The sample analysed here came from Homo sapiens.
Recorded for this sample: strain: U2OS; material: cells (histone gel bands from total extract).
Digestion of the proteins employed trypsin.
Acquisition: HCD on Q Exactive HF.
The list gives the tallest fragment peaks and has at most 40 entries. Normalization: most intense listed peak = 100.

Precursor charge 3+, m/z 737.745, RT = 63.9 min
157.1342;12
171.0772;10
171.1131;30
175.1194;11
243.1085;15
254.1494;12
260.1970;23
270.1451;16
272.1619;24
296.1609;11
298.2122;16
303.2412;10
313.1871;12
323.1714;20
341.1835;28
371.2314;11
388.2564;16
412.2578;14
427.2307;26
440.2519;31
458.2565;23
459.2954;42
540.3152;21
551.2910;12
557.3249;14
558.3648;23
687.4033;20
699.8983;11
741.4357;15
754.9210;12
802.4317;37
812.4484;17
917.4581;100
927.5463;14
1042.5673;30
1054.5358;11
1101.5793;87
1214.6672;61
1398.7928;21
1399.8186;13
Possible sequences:
1. GLTSVINQK[+56.0262]LK[+56.0262]DDEVAQLK (0.90)
Calculated monoisotopic mass: 2210.2158 Da
Share of listed intensity explained: 78%
Precursor neutral mass: 2210.213 Da
Ion assignments: y8+ at 917.4581 | y9+ at 1101.5793 | y10+ at 1214.6672 | y4+ at 459.2954 | y7+ at 802.4317 | b5-H2O+ at 440.2519 | b2+ at 171.1131 | b4-H2O+ at 341.1835 | internal-NQK[+56.0262] at 427.2307 | b3+ at 272.1619 | b5+ at 458.2565 | y2+ at 260.1970 | y5+ at 558.3648 | internal-INQK[+56.0262] at 540.3152 | y11+ at 1398.7928 | y6+ at 687.4033 | internal-K[+56.0262]L at 298.2122 | y3+ at 388.2564 | internal-NQ at 243.1085 | internal-VAQL at 412.2578 | y9++ at 551.2910 | internal-QK[+56.0262] at 313.1871 | b3-H2O+ at 254.1494 | y12-H2O++ at 754.9210 | y11++ at 699.8983 | y3-NH3+ at 371.2314